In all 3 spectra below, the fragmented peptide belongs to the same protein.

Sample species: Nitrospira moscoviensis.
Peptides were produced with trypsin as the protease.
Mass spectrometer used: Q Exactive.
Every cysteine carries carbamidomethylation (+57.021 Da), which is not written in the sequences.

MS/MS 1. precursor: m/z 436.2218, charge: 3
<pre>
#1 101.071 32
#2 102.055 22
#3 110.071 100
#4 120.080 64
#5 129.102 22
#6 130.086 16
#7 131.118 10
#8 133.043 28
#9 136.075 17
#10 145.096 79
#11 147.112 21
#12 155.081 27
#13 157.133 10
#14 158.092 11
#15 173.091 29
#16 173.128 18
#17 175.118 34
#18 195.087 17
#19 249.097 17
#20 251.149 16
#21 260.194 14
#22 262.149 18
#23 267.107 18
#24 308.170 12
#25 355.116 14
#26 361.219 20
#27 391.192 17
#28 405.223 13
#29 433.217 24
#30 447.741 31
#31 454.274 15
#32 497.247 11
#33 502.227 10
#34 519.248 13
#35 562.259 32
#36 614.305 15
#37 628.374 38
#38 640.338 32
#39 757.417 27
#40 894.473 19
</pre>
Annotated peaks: y1 +K at 147.112 | y2 +L at 260.194 | y4 +GH at 454.274 | y5 +C at 614.305 | y8++ +HEL at 497.247 | y1-H2O at 129.102 | y1-NH3 at 130.086 | b4-H2O at 433.217 | b5-H2O at 562.259 | a1 at 102.055 | a2 at 173.091 | GHL internal at 308.170 | CGH internal at 355.116 | H immonium at 110.071 | C(cam) immonium at 133.043
Hits: {"EALHELCGHLK": "very strong"}
Probable co-eluting peptide: TALQHEGPISVR (3+), giving y1 at 175.118 | y3 at 361.219 | y6 at 628.374 | y7 at 757.417 | y8 at 894.473

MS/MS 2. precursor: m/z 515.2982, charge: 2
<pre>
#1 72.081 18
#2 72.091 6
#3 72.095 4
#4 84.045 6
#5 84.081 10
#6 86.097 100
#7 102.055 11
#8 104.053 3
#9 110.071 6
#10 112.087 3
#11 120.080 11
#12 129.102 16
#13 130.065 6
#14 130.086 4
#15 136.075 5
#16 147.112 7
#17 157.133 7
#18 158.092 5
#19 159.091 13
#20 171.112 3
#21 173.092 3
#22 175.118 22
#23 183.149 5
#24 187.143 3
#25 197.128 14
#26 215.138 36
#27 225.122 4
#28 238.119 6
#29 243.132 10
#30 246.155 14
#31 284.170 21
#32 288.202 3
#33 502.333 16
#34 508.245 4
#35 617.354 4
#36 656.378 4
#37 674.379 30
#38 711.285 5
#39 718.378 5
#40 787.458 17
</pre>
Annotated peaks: y1 +R at 175.118 | y2 +L at 288.202 | y4 +TL at 502.333 | y5 +D at 617.354 | y6 +G at 674.379 | y7 +L at 787.458 | b2 +EL at 243.132 | y1-NH3 at 158.092 | b2-H2O at 225.122 | a1 at 102.055 | a2 at 215.138 | LG internal at 171.112 | E-H2O immonium at 84.045 | L/I immonium at 86.097 | R-NH3 immonium at 112.087
Hits: {"ELLGDTLLR": "very strong"}

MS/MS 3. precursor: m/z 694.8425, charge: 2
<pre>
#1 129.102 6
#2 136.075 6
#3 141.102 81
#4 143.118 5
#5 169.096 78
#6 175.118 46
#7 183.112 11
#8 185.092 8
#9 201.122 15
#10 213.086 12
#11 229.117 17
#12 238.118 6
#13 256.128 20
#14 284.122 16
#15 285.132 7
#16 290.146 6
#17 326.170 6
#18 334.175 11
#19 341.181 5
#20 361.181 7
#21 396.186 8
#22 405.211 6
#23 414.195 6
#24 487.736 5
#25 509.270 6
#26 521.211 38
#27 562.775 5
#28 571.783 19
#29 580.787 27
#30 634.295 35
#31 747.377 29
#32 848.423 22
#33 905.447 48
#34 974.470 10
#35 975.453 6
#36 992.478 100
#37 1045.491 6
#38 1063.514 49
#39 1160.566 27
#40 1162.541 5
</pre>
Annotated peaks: y1 +R at 175.118 | y2 +D at 290.146 | y3 +A at 361.181 | y4 +C at 521.211 | y5 +I at 634.295 | y6 +L at 747.377 | y7 +T at 848.423 | y8 +G at 905.447 | y9 +S at 992.478 | y10 +A at 1063.514 | y11 +P at 1160.566 | y11++ at 580.787 | b2 +ID at 229.117 | b3 +P at 326.170 | y9-H2O at 974.470 | y9-NH3 at 975.453 | y9-H2O++ at 487.736 | y11-H2O++ at 571.783 | a2 at 201.122 | PA-CO internal at 141.102 | PA internal at 169.096 | DP-CO internal at 185.092 | DP internal at 213.086 | PAS-H2O internal at 238.118 | PAS internal at 256.128 | DPA internal at 284.122 | PASGT internal at 414.195
Hits: {"IDPASGTLICADR": "very strong"}

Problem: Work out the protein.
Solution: Ribonuclease D (rnd, A0A0K2GC38).

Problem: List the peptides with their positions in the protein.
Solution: EALHELCGHLK (12-22), ELLGDTLLR (364-372), IDPASGTLICADR (382-394).

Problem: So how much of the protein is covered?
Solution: 33 of the 396 residues, or 8%.